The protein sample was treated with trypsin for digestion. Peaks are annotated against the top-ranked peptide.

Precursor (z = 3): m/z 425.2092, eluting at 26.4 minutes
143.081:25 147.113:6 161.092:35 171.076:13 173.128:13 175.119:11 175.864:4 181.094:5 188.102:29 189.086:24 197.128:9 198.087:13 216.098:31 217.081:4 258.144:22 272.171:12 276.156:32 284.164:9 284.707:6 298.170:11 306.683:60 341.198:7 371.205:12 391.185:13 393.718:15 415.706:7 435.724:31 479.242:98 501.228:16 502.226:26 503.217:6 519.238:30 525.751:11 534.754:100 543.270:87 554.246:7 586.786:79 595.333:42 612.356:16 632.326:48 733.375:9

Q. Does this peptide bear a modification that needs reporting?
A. No.

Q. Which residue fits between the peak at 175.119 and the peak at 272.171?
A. They sit 97.052 apart, and that matches proline (P) (residue mass 97.053).

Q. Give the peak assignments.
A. {"y1 +R": 175.119, "y2 +P": 272.171, "y5 +PSR": 612.356, "y5^2": 306.683, "y6^2 +E": 371.205, "y7^2 +E": 435.724, "y8^2 +S": 479.242, "y9^2 +Q": 543.270, "y10^2 +S": 586.786, "b2 +TS": 189.086, "y5-17": 595.333, "y5-17^2": 298.170, "y9-17^2": 534.754, "b2-18": 171.076, "a2": 161.092, "internal SQ-28": 188.102, "internal SQ-18": 198.087, "internal SQ": 216.098, "internal SE": 217.081}

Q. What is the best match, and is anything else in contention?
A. TSQSEEPSRPR (99%)

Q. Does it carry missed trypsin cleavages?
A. Zero.

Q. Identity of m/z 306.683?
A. Assignment for m/z 306.683: y5^2, i.e. the last 5 residues (PSRPR), charge 2+.

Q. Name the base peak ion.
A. The signal at m/z 534.754 corresponds to y9-17^2, namely the last 9 residues (QSEEPSRPR), charge 2+ after loss of ammonia.